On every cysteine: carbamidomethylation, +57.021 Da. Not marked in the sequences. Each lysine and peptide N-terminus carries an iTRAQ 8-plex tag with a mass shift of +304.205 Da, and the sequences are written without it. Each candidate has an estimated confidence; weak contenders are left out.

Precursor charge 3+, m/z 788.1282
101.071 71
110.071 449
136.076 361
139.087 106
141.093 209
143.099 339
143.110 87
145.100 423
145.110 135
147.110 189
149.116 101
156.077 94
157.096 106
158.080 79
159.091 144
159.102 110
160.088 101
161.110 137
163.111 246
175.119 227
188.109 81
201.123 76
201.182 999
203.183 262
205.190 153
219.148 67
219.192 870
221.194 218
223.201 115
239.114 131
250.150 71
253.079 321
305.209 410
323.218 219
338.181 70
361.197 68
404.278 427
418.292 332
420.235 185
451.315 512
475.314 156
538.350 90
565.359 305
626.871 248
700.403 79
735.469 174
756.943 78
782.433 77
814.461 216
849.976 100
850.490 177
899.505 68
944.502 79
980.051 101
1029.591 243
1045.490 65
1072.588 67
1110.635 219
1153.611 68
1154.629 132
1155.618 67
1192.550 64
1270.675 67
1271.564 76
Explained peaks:
451.315 → y(1) +K
565.359 → y(2) +N
735.469 → y(4) +AV
850.490 → y(5) +D
1110.635 → y(7) +FL
980.051 → y(12)^2
404.278 → b(1) +V
475.314 → b(2) +A
626.871 → b(6)^2
700.403 → b(7)^2 +F
756.943 → b(8)^2 +L
814.461 → b(9)^2 +D
849.976 → b(10)^2 +A
899.505 → b(11)^2 +V
305.209 → tag ion
ID: VATEKDFLDAVNK
Chance of being right: 99%
PTMs: only the fixed ones
Monoisotopic mass: 2361.3672 Da
Mass error: -1.9 ppm
Matched intensity: 27%
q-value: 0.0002
Organism: Penaeus vannamei
Neutral mass: 2361.363 Da
Order not shown by the fragments: T3-D6

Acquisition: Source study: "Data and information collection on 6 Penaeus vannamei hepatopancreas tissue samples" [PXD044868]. Source organism: Penaeus vannamei. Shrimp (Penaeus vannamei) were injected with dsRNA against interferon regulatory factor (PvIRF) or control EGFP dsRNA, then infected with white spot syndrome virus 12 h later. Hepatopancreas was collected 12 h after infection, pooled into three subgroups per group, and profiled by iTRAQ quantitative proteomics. The sample: material: hepatopancreas; treatment: white spot syndrome virus infection; time: 12 h post infection. The proteins were cleaved with trypsin. Instrument for these spectra: Q Exactive HF.